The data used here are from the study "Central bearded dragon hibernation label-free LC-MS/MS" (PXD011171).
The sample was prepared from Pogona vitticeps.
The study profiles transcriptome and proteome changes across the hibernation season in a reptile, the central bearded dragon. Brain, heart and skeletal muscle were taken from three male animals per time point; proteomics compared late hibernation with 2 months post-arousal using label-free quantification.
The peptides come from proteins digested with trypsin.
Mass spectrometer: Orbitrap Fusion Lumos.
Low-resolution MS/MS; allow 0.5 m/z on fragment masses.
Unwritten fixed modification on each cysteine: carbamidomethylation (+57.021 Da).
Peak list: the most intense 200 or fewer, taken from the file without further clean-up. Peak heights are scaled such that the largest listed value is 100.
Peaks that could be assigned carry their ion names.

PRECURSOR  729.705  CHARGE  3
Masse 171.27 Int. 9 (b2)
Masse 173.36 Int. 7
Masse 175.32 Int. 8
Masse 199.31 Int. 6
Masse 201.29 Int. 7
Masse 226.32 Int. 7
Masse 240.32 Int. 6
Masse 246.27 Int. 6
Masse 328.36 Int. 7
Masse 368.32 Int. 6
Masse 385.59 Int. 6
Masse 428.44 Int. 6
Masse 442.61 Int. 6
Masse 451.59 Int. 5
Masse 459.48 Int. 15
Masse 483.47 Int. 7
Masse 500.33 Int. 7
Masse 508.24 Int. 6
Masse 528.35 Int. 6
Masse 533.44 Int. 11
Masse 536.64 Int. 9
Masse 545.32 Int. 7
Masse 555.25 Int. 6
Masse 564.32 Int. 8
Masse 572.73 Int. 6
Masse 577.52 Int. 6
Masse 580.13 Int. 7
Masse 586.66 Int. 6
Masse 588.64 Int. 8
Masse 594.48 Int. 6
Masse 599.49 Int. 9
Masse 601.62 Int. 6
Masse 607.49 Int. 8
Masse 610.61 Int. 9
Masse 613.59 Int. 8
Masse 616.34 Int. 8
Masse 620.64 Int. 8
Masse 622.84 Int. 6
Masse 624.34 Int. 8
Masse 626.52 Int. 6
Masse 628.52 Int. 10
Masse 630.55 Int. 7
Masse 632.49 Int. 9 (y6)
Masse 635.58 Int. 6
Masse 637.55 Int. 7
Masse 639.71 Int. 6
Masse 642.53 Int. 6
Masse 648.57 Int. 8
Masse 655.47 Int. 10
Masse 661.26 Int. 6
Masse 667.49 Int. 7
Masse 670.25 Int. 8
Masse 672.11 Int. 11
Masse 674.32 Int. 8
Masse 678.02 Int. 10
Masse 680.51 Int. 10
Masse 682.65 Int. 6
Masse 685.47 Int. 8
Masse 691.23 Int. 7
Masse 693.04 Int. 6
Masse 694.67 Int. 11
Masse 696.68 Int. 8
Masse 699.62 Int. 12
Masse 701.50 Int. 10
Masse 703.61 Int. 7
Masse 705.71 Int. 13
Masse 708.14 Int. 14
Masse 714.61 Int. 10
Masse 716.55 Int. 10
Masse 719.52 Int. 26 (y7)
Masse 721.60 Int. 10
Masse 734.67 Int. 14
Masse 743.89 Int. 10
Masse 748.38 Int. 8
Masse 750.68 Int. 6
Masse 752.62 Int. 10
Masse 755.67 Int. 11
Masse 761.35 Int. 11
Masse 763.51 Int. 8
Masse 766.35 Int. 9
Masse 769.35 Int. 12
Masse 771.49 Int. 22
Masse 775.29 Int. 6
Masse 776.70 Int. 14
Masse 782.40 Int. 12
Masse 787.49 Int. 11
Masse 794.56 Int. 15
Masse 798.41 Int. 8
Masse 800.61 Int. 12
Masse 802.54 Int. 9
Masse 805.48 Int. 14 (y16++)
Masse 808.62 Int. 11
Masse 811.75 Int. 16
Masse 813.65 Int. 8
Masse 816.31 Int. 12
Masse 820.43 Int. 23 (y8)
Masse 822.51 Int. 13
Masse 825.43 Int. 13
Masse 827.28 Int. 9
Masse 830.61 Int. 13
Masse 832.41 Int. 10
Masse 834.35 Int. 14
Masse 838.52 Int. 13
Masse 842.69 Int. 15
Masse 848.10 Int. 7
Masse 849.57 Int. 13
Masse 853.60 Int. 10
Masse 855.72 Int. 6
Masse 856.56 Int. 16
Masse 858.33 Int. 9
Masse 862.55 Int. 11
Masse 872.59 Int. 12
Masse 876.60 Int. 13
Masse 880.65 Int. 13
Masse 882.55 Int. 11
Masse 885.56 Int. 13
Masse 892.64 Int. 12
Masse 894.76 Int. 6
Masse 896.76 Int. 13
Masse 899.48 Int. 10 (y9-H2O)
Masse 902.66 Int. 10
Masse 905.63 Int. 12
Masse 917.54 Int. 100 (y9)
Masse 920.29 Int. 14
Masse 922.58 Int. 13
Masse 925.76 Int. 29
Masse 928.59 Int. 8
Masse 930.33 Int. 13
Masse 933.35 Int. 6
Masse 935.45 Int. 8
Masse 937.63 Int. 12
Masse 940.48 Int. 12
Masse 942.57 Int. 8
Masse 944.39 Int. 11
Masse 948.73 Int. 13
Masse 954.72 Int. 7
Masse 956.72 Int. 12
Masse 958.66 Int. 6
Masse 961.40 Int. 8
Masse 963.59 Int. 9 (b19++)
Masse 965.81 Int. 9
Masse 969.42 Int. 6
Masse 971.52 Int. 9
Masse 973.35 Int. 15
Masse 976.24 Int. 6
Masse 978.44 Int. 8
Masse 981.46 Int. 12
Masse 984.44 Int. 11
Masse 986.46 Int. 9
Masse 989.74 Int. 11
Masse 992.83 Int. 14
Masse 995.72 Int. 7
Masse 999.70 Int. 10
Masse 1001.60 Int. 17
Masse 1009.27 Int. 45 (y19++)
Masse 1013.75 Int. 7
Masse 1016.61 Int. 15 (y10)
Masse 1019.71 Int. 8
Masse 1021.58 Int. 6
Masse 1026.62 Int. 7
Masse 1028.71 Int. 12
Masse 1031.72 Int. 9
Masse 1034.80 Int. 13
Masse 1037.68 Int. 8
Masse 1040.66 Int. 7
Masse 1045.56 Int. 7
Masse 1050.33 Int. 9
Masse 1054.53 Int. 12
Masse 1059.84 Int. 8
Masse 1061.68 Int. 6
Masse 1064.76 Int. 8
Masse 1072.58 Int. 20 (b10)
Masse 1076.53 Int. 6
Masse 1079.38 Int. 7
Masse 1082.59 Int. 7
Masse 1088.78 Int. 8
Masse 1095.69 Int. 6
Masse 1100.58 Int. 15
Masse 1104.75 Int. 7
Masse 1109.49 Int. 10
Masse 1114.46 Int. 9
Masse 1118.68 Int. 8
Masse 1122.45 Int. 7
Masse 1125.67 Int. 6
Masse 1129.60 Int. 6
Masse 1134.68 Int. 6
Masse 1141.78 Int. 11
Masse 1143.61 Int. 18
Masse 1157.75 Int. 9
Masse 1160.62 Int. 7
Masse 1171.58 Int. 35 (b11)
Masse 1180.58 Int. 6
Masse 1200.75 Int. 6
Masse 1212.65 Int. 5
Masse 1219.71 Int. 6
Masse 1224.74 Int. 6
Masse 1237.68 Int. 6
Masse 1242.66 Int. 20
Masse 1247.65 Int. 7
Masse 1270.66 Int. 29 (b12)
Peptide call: AVYDERPPGSVVPTSVAEASR
Confidence: near certain
PTMs: none | Formula: C94H151N27O33 | Calculated monoisotopic mass: 2186.0968 Da | Backbone bonds with an ion: 9 of 20 | Precursor neutral mass: 2186.093 Da